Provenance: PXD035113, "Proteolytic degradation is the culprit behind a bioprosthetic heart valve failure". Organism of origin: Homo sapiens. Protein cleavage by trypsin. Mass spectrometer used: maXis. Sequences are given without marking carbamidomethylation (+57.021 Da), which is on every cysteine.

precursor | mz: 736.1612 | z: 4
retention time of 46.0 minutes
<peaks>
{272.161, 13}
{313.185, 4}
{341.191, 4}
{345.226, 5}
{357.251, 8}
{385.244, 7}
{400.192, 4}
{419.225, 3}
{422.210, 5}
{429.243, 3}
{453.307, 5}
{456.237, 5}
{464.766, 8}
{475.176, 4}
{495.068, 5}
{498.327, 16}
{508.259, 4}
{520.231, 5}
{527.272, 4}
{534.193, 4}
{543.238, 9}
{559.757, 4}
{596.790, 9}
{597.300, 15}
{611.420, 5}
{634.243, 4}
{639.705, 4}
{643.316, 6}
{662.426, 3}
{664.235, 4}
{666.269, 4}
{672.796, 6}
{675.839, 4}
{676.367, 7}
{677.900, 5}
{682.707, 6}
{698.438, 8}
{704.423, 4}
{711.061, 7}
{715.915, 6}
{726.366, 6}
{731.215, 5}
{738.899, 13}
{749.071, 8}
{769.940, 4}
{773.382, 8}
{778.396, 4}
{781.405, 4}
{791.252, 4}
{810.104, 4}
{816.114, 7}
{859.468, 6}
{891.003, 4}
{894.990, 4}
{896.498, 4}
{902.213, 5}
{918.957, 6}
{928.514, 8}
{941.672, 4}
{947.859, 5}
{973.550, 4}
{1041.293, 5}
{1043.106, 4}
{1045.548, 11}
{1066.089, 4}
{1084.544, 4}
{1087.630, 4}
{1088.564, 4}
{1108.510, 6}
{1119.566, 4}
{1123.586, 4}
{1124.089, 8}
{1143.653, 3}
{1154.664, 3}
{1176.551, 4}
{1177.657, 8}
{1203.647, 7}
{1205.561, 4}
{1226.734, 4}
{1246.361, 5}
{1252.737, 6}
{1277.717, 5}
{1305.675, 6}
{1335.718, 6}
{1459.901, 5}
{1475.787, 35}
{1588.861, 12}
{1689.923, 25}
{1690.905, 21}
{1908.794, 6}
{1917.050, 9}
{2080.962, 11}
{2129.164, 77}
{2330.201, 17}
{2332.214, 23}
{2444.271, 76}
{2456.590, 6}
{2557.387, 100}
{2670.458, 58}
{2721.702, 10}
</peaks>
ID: TGLLLLSDPDKVTIGLLFWDGRGEGLR 0.99
Chemical formula: C134H217N35O39
Matched intensity: 52%
Bonds covered: 15 of 26
Protein's organism: Homo sapiens
Precursor neutral mass: 2940.616 Da
Stretches of unproven order: T1-G2, P9-D10, G15-L16, F18-E24, G25-R27
Peak identities: 2557.387 (y23), 2129.164 (y19), 2444.271 (y22), 2670.458 (y24), 1475.787 (y13), 1689.923 (y15), 498.327 (b5), 272.161 (b3), 1588.861 (y14), 596.790 (y10 2+), 1917.050 (y17), 357.251 (a4), 698.438 (b7), 928.514 (y25 3+), 385.244 (b4), 1335.718 (y24 2+), 1252.737 (b12), 1305.675 (y11), 611.420 (b6), 345.226 (y3), 400.192 (internal-GRGE), 639.705 (y17 3+), 894.990 (y16 2+)